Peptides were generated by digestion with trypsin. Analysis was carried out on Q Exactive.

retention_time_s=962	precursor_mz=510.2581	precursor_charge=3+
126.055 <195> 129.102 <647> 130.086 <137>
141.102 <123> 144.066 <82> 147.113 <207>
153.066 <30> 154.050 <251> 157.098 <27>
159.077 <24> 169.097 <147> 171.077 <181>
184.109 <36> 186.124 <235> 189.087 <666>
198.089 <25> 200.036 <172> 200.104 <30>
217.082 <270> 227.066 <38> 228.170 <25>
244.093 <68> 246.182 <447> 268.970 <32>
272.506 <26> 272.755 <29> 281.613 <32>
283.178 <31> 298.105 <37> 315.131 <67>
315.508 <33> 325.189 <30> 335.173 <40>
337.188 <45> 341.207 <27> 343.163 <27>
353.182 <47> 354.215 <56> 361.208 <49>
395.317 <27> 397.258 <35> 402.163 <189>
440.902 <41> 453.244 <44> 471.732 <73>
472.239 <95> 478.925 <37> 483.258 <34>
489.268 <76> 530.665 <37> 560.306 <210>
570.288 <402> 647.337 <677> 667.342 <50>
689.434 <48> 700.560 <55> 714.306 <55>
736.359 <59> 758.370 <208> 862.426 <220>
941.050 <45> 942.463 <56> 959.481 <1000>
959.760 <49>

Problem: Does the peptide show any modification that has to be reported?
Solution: No, there is none to report.

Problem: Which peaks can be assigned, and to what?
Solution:
y9 959.48
y6 647.34
a2 189.09
y1-H2O 129.10
y2 246.18
b6 570.29
b2 217.08
int. GK 186.12
y8 862.43
y5 560.31
y7-NH3 758.37
y1 147.11
int. SAQD 402.16
int. PA 169.10
y1-NH3 130.09
int. PA-CO 141.10
y4-NH3 472.24
y4 489.27
y9-NH3²⁺ 471.73
int. QD 244.09
int. AQD 315.13
b8-H2O 736.36
int. GKPA 354.22
b7 667.34
y3 361.21
int. PAPS 353.18
int. GKP 283.18
int. AQ 200.10
int. QDV 343.16
y2-H2O 228.17
int. SA 159.08

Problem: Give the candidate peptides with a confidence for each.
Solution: SEGKPAPSQSAQDVK (confidence 0.99)